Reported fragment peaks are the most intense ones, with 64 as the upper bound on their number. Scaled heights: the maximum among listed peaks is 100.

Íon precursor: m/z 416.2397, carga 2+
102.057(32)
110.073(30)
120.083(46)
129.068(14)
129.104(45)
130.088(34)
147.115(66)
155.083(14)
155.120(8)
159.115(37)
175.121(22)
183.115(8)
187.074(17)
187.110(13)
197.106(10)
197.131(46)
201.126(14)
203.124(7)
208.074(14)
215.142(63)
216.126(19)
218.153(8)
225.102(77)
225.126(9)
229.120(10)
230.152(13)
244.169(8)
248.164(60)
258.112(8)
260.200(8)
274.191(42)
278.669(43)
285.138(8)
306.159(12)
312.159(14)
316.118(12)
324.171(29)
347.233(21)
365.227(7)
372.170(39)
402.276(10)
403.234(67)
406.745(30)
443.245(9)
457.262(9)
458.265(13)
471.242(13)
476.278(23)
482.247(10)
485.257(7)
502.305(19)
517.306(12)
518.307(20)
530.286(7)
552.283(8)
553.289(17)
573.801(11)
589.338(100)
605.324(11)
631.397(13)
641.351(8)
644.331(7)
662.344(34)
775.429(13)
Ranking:
1. EISVEVR | 99%
Calculated mass: 830.4498 Da; Mass error: +18.1 ppm; Backbone bonds with an ion: 5 of 6; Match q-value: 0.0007; Order not shown by the fragments: E1-I2
Matched peaks:
| m/z | ion |
|---|---|
| 589.34 | y5+ |
| 403.23 | y3+ |
| 215.14 | a2+ |
| 274.19 | y2+ |
| 102.06 | a1+ |
| 175.12 | y1+ |
| 502.31 | y4+ |
| 312.16 | b3-H2O+ |
| 225.13 | b2-H2O+ |
Likely also present: VSHFLGEEVTK (3+, m/z 415.89): y1+ 147.12, b2+ 187.11, y2+ 248.16, b3+ 324.17, y3+ 347.23, b4+ 471.24, y4+ 476.28, y5+ 605.32, b6+ 641.35, y6+ 662.34, y7+ 775.43

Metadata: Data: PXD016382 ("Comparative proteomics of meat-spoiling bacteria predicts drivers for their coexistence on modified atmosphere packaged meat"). Recorded for this sample: material: bacterial cells; medium: meat simulation medium; time: exponential growth phase. Digest: trypsin. How were the spectra acquired? On Q Exactive HF-X, using HCD.